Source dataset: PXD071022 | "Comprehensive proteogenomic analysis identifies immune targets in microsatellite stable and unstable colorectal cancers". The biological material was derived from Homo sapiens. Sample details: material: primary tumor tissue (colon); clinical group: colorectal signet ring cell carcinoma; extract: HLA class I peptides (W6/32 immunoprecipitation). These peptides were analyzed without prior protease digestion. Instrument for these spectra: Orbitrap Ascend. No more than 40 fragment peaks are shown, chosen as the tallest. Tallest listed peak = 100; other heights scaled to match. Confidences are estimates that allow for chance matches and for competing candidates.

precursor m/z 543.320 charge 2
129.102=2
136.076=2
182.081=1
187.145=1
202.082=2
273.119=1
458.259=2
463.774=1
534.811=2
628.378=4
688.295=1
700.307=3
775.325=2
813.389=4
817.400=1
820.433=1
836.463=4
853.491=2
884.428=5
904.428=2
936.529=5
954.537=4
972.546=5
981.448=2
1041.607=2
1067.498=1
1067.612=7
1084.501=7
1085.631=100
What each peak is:
- 458.259: y4
- 628.378: b5
- 853.491: b7 +PQ
- 954.537: b8 +T
- 836.463: b7-NH3
- 936.529: b8-H2O
- 187.145: a2
- 534.811: precursor-NH3²⁺
- 1085.631: precursor
Match: TLREKPQTL
Confidence in the match: 0.90
Other possibilities: n/a
Chemical formula: C47H84N14O15
Intensity explained: 70%
Backbone bonds with an ion: 3 of 8
From protein: Nuclear inhibitor of protein phosphatase 1 (PPP1R8, Q12972)
Location: 125-133
Species: Homo sapiens
Order taken from the database: T1-K5, P6-Q7
Likely also present: NSALRQM[+15.9949]SY [z=2] - y1 182.081, b2 202.082, b3 273.119, y5 700.307, y6 813.389, b7 817.400, y7 884.428, b8 904.428